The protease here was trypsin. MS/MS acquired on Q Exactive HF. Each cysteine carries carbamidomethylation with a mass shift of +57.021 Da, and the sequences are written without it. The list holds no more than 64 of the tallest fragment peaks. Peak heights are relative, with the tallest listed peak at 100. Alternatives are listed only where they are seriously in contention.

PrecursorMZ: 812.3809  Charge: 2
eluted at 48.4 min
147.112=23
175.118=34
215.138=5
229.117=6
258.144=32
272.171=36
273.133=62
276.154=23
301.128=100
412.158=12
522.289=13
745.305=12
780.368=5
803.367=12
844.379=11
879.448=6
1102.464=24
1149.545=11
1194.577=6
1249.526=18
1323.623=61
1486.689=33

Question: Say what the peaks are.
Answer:
| m/z | ion |
|---|---|
| 147.112 | y_1 |
| 229.117 | internal-VE |
| 258.144 | y_2-H2O |
| 273.133 | a_2 |
| 276.154 | y_2 |
| 301.128 | b_2 |
| 412.158 | b_3-H2O |
| 522.289 | y_4 |
| 745.305 | b_6 |
| 780.368 | y_6 |
| 803.367 | p-H2O++ |
| 844.379 | b_7 |
| 879.448 | y_7 |
| 1102.464 | b_9 |
| 1194.577 | y_10 |
| 1249.526 | b_10 |
| 1323.623 | y_11 |
| 1486.689 | y_12 |

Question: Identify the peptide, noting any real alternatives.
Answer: HYEDTVVEEFVEK - very high

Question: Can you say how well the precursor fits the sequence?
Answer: The error is +0.5 ppm relative to the theoretical m/z of 812.3805.

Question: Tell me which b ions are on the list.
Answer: b2, b6, b7, b9 and b10.

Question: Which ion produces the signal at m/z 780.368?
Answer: The peak at m/z 780.368 is y_6: the last 6 residues (EEFVEK), charge 1+.

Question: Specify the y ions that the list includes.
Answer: y1, y2, y4, y6, y7, y10, y11 and y12.